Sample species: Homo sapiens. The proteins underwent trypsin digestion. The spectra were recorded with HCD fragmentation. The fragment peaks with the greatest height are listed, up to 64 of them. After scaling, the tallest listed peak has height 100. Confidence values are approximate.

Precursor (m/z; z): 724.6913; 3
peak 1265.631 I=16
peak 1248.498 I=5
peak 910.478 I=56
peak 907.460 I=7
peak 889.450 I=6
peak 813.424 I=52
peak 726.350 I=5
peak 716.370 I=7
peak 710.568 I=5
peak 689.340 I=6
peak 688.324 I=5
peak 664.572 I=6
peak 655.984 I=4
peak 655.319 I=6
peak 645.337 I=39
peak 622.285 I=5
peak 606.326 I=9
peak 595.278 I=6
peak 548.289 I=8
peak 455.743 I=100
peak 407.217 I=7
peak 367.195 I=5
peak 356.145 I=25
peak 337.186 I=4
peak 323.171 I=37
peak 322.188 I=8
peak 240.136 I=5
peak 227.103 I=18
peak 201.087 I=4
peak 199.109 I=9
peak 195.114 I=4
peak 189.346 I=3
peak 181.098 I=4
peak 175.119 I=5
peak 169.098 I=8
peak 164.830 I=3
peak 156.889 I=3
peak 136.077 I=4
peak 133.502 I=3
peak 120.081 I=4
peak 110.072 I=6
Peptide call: EATPTPAPAAPEEPPAPPEFR
Confidence: 90%
Modifications: none | Explained intensity: 81% | Backbone bonds with an ion: 9 of 20 | Measured neutral mass: 2171.052 Da | Residues whose order the peaks leave open: E1-A2, T3-A10, P11-E13, P18-E19
Fragment annotation:
peak 1265.631 I=16 "n/a"
peak 1248.498 I=5 "n/a"
peak 910.478 I=56 "y8"
peak 907.460 I=7 "b10"
peak 889.450 I=6 "b10-H2O"
peak 813.424 I=52 "y7"
peak 726.350 I=5 "n/a"
peak 716.370 I=7 "y6"
peak 710.568 I=5 "n/a"
peak 689.340 I=6 "n/a"
peak 688.324 I=5 "n/a"
peak 664.572 I=6 "n/a"
peak 655.984 I=4 "n/a"
peak 655.319 I=6 "n/a"
peak 645.337 I=39 "y5"
peak 622.285 I=5 "n/a"
peak 606.326 I=9 "n/a"
peak 595.278 I=6 "n/a"
peak 548.289 I=8 "y4"
peak 455.743 I=100 "y8²⁺"
peak 407.217 I=7 "y7²⁺"
peak 367.195 I=5 "PTPA internal"
peak 356.145 I=25 "PEE internal"
peak 337.186 I=4 "PAPA internal"
peak 323.171 I=37 "y5²⁺"
peak 322.188 I=8 "y2"
peak 240.136 I=5 "APA internal"
peak 227.103 I=18 "PE internal"
peak 201.087 I=4 "b2"
peak 199.109 I=9 "TP internal"
peak 195.114 I=4 "PP internal"
peak 189.346 I=3 "n/a"
peak 181.098 I=4 "TP-H2O internal"
peak 175.119 I=5 "y1"
peak 169.098 I=8 "PA internal"
peak 164.830 I=3 "n/a"
peak 156.889 I=3 "n/a"
peak 136.077 I=4 "n/a"
peak 133.502 I=3 "n/a"
peak 120.081 I=4 "imm. F"
peak 110.072 I=6 "n/a"